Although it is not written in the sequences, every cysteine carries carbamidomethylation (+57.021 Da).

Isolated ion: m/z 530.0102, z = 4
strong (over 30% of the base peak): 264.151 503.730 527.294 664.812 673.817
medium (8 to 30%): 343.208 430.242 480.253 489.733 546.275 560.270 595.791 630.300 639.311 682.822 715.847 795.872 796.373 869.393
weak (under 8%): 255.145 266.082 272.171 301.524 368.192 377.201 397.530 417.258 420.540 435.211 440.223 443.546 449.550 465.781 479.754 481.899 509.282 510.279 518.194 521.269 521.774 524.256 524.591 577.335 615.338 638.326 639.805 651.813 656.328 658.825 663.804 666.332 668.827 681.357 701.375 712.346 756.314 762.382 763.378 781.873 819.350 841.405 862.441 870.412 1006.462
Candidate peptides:
1. MRDDTHLHIASSPEPSAPR (99%)
Formula: C88H141N29O30S | Monoisotopic mass: 2116.0120 Da | Backbone bonds with an ion: 12 of 18 | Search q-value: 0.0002 | From protein: Methyltransferase type 12 domain-containing protein (MXAN_4620, Q1D3I5) | Location: 41-59 | Cleavage: one end was not made by the enzyme | Residues whose order the peaks leave open: M1-H6, P18-R19
Explained peaks:
272.171  y2
343.208  y3
430.242  y4
527.294  y5
264.151  y5(2+)
656.328  y6
377.201  y7(2+)
681.357  y13(2+)
756.314  b6
869.393  b7
1006.462  b8
503.730  b8(2+)
560.270  b9(2+)
595.791  b10(2+)
397.530  b10(3+)
639.311  b11(2+)
682.822  b12(2+)
795.872  b14(2+)
255.145  y2-NH3
509.282  y5-H2O
638.326  y6-H2O
368.192  y7-H2O(2+)
630.300  b11-H2O(2+)
673.817  b12-H2O(2+)
796.373  b14(2+) iso1

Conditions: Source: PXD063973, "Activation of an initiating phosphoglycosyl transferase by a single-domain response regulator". The sample comes from Myxococcus xanthus DK 1622. Sample details: strain: DK1622 background; material: cells. The peptides result from digestion with trypsin. Fragment spectra were generated by HCD and measured on Orbitrap Exploris 480.